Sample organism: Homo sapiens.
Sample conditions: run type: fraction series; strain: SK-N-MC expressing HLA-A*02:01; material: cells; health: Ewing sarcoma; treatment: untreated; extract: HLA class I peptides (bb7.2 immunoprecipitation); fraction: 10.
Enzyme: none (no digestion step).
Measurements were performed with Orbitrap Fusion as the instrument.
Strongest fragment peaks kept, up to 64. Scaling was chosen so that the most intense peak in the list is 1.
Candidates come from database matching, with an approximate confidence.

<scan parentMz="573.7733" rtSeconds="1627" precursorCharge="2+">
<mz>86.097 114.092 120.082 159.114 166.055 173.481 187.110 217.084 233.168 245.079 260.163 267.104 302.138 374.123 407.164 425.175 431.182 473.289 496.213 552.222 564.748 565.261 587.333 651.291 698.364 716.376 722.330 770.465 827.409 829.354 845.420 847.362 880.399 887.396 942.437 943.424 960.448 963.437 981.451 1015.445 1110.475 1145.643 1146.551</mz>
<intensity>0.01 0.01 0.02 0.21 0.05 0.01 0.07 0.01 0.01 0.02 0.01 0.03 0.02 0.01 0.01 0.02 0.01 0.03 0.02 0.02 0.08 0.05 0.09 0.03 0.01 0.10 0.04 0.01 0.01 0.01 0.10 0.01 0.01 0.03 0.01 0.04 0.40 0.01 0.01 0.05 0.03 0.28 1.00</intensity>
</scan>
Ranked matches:
* SVDEENGRQL	0.99
Modified residues: none
Intensity explained: 76%
Backbone bonds with an ion: 7 of 9
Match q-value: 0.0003
Source protein: Set1/Ash2 histone methyltransferase complex subunit ASH2 (ASH2L, Q9UBL3)
Precursor neutral mass: 1145.532 Da
Order not shown by the fragments: S1-V2, G7-R8
Fragment matches: 86.097 = imm(L/I) | 114.092 = y1-18 | 159.114 = a2 | 187.110 = b2 | 217.084 = int(DE-28) | 245.079 = int(DE) | 260.163 = y2 | 302.138 = b3 | 374.123 = int(DEE) | 431.182 = b4 | 473.289 = y4 | 565.261 = prec-17(2+) | 587.333 = y5 | 698.364 = y6-18 | 716.376 = y6 | 827.409 = y7-18 | 845.420 = y7 | 887.396 = b8 | 942.437 = y8-18 | 943.424 = y8-17 | 960.448 = y8 | 1015.445 = b9 | 1146.551 = prec